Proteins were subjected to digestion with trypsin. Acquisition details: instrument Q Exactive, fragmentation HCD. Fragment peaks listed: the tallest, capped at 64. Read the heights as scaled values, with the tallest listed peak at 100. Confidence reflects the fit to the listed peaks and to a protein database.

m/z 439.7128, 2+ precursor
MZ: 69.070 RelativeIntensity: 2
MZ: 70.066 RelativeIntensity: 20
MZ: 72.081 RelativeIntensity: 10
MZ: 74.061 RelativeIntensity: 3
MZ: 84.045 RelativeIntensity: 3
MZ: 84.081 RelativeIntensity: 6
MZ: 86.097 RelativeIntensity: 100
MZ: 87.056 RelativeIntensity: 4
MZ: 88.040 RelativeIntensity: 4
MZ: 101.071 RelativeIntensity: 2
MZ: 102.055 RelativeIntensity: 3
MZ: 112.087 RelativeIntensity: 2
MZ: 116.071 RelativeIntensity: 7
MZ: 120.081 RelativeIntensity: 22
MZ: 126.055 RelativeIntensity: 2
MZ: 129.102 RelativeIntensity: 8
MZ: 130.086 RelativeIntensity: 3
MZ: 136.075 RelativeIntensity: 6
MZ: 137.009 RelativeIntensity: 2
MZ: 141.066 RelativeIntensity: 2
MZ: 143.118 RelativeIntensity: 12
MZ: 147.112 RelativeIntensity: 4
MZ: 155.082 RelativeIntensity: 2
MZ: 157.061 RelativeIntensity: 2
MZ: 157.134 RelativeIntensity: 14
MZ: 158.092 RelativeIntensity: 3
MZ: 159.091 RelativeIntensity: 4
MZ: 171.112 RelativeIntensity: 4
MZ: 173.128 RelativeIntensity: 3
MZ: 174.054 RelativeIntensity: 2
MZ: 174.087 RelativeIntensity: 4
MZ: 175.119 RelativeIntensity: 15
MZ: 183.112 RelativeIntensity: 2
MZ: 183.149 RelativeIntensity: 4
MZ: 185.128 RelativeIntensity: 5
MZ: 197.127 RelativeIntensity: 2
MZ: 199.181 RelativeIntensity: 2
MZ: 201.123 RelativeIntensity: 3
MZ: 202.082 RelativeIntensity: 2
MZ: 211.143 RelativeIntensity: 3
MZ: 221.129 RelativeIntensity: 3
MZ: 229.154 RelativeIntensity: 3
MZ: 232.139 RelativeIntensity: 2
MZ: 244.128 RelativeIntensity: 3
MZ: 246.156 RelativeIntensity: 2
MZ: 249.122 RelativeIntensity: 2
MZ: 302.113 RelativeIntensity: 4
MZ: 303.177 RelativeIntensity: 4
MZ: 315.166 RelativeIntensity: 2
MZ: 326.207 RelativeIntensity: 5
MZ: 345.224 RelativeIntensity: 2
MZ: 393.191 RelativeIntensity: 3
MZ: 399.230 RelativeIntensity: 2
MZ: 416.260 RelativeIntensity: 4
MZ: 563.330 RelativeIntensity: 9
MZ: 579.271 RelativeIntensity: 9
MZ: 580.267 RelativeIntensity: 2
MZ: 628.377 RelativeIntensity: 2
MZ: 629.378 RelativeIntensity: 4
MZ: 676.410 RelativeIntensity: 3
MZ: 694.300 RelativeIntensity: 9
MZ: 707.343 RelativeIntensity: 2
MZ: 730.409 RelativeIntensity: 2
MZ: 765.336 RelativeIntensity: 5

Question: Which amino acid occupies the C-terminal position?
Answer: Arginine, i.e. R.

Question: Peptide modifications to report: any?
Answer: None.

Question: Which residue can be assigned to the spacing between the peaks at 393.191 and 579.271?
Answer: The distance between the peaks is 186.080, which fits the residue mass of tryptophan (W), 186.079.

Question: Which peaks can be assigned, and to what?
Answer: immonium L/I (86.097), immonium D (88.040), immonium R-NH3 (112.087), a2 (157.134), y1-NH3 (158.092), immonium W (159.091), y1 (175.119), b2 (185.128), internal-DW (302.113), y3 (393.191), y4 (579.271), y5 (694.300), y6 (765.336)

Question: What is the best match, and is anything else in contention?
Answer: LADWMSR (confidence 95%)

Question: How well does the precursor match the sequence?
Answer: The calculated value is m/z 439.7131, and the resulting error is -0.7 ppm.

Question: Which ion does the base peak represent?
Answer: The annotation at m/z 86.097 is immonium L/I, which stands for the immonium ion of leucine or isoleucine.

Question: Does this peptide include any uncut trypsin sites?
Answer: The peptide contains none.